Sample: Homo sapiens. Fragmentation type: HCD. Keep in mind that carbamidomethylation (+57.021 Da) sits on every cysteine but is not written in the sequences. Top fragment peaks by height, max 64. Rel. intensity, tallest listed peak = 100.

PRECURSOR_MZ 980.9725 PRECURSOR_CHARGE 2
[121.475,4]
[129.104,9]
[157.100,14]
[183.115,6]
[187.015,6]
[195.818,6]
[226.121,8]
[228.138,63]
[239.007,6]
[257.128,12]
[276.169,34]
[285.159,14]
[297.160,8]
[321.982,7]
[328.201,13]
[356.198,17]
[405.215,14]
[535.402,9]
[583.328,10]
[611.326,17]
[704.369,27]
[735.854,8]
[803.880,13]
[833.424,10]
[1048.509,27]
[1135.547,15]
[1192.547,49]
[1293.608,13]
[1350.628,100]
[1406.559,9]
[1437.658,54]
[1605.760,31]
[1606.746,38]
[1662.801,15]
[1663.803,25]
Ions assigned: 276.169: y2, 405.215: y3, 704.369: y6, 1048.509: y9, 1135.547: y10, 1192.547: y11, 1293.608: y12, 1350.628: y13, 1437.658: y14, 1605.760: y16, 1662.801: y17, 157.100: b2, 228.138: b3, 356.198: b5, 611.326: b8, 129.104: a2, 328.201: a5, 583.328: a8, 226.121: int(AGP), 297.160: int(AAGP), 1663.803: y17 isotope
Top candidate: GVAAGPASGTGSSQEGLQ[Deamidated]ETR, probability 99%
PTMs: deamidation on Q18 | Monoisotopic mass: 1959.9134 Da | Precursor error: +8.7 ppm | Share of listed intensity explained: 79% | Bonds covered: 13 of 20 | Protein match: Ubiquitin carboxyl-terminal hydrolase MINDY-2 (MINDY2, Q8NBR6) | Protein positions: 14-34 | Species: Homo sapiens | Residues whose order the peaks leave open: G1-V2, P6-A7, S13-E15, G16-Q18, T20-R21